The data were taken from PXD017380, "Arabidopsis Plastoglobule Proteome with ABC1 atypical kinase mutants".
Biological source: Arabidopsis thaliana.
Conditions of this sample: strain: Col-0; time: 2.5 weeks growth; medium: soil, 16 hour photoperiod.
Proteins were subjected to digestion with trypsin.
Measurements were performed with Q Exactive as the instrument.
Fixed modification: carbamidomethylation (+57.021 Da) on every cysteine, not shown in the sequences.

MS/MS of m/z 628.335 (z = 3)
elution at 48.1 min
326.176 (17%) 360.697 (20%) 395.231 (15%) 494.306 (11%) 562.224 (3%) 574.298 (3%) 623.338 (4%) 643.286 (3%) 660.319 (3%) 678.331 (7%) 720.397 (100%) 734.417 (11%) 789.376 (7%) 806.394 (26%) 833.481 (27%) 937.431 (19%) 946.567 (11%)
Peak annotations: y3 395.231, y4 494.306, y5 623.338, b6-H2O 660.319, b6 678.331, y6 720.397, b8 806.394, y7 833.481, b9 937.431, y8 946.567
Proposed peptide: W[Trp->Kynurenin]AM[Oxidation]LGVAGMLLPEVFTK
ID confidence: 0.80
Competing matches: -
Measured neutral mass: 1881.983 Da